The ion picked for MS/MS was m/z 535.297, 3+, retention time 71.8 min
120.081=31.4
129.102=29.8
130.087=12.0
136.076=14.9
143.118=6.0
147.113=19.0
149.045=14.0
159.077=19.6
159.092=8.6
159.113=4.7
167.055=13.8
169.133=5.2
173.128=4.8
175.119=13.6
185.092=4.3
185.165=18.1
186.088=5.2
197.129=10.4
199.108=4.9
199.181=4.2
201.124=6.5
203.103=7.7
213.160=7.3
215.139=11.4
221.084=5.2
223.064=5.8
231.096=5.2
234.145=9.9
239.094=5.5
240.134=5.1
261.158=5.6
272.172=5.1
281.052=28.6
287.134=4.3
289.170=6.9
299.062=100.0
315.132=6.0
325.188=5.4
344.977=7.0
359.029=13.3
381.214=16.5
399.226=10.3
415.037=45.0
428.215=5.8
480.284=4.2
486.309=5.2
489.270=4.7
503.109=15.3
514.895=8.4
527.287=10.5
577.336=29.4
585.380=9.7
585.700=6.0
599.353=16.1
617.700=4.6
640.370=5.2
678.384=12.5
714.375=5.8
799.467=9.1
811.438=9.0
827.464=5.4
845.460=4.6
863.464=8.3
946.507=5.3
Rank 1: VLE(+57.02)QLTGQTPVFSK
Chance of being right: 0.55
Alternatives: (+57.02)-VLEQLTGQTPVFSK (prob. 0.35)
These differ only in where the modification sits.
Neutral mass: 1602.869 Da
Identified fragments, taking the likeliest candidate: y1 = 147.113, y2 = 234.145, y3 = 381.214, y4 = 480.284, y5 = 577.336, y5++ = 289.170, y6 = 678.384, y8 = 863.464, b2 = 213.160, b3 = 399.226, b4 = 527.287, b5 = 640.370, y1-H2O = 129.102, y1-NH3 = 130.087, y8-H2O = 845.460, y9-H2O = 946.507, a2 = 185.165, internal TGQ = 287.134, internal LE(+57.02)Q = 428.215, immonium F = 120.081

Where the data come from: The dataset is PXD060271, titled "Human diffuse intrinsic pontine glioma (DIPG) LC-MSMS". The sample derives from Homo sapiens. Protease: trypsin. Mass spectrometer Q Exactive HF, fragmentation HCD.